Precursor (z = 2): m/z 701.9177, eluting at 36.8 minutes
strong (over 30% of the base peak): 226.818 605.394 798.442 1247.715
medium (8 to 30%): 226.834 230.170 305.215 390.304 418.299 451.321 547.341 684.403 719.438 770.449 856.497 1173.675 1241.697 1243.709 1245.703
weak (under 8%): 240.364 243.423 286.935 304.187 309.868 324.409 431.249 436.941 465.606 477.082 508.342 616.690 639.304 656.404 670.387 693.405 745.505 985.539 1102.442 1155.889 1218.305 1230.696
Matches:
1. (tmtpro)-LEHNPGK(tmtpro) (99%)
PTMs: a TMTpro tag on the N-terminus and a TMTpro tag on K7; Calculated monoisotopic mass: 1401.8225 Da; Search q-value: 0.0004; Measured neutral mass: 1401.821 Da; Order not fixed by the main ion series: none
Labelled peaks:
intact tag	305.22
a1	390.30
b1	418.30
y1	451.32
y2	508.34
b2	547.34
y3	605.39
a3	656.40
b3	684.40
prec-NH3++	693.41
y4	719.44
a4	770.45
b4	798.44
y5	856.50
y6	985.54

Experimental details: Peptides were generated by digestion with trypsin. The mass spectrometer was Orbitrap Fusion Lumos.